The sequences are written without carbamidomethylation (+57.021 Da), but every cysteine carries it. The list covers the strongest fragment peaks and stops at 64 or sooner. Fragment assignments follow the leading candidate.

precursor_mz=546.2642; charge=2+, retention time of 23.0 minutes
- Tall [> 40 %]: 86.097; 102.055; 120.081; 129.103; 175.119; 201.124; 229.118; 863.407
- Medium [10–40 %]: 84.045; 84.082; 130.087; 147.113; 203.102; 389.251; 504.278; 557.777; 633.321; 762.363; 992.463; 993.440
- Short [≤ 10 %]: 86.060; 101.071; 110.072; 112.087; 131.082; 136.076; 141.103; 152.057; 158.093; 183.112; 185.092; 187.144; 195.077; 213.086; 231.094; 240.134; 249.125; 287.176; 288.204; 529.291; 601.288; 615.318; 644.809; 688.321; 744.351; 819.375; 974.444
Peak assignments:
imm(E-18) 84.045
imm(L/I) 86.097
imm(E) 102.055
imm(R-17) 112.087
y1-17 158.093
y1 175.119
a2 201.124
b2 229.118
y2 288.204
y3 389.251
y4 504.278
y5 633.321
y6-18 744.351
y6 762.363
y7 863.407
y8-18 974.444
y8 992.463
Top candidate: VETEEDTLR
Certainty: 99%
Next best: n/a
Mods: none
Chemical formula: C44H74N12O20
Theoretical neutral mass: 1090.5142 Da
Bonds covered: 8 of 8
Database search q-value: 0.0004
Protein match: ER membrane protein complex subunit 1 (LMXM_33_4130, E9B5K8)
Species: Leishmania mexicana
Residues the ladder does not order: none

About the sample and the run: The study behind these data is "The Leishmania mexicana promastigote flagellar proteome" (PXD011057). Sample origin: Leishmania mexicana MHOM/GT/2001/U1103. Recorded for this sample: run type: fraction series; time: promastigote stage; material: deflagellated cell bodies; extract: detergent-soluble (1% octylglucoside supernatant); fraction: gel slice 3. The protease used was trypsin. Analysis was carried out on Q Exactive.